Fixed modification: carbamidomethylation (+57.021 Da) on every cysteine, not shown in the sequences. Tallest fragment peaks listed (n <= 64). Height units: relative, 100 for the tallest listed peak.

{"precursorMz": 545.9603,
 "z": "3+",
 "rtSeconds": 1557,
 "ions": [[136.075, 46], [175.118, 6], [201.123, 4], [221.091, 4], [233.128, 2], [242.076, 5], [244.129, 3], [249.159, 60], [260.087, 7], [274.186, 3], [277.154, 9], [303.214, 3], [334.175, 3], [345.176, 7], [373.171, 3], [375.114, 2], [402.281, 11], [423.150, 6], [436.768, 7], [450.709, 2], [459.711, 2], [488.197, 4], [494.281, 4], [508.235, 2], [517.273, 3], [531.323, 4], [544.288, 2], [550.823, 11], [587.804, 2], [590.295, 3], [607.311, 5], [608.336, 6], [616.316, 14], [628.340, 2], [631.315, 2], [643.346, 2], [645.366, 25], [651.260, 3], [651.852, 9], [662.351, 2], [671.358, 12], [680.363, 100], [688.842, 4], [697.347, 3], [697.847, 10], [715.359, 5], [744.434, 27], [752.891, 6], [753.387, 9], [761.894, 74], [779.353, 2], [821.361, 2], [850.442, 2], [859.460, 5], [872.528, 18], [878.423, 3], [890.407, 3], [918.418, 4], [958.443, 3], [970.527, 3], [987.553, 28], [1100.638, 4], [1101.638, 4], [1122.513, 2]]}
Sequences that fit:
1. IYGSDIDKVNEVRK - 99%
Mods: none
Molecular formula: C71H118N20O24
From protein: D-lactate dehydrogenase (Cytochrome) (Fjoh_4811, A5FAF2)
Organism: Flavobacterium johnsoniae
Neutral mass: 1634.859 Da
Order taken from the database: R13-K14
Peak annotations:
mz,ion
136.075,imm(Y)
221.091,internal YG
242.076,internal GSD-H2O
244.129,internal DK
249.159,a2
260.087,internal GSD
277.154,b2
303.214,y2
334.175,b3
373.171,internal GSDI
402.281,y3
423.150,internal YGSD
436.768,y7^2
494.281,y8^2
531.323,y4
550.823,y9^2
608.336,y10^2
628.340,y5-NH3
645.366,y5
651.852,y11^2
671.358,y12-H2O^2
680.363,y12^2
744.434,y6
752.891,y13-H2O^2
753.387,y13-NH3^2
761.894,y13^2
872.528,y7
970.527,y8-NH3
987.553,y8
1100.638,y9
1101.638,y9 isotope

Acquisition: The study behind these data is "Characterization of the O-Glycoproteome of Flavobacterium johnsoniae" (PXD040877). The sample was prepared from Flavobacterium johnsoniae UW101. The digest was prepared with trypsin. Instrument: Orbitrap Fusion Lumos.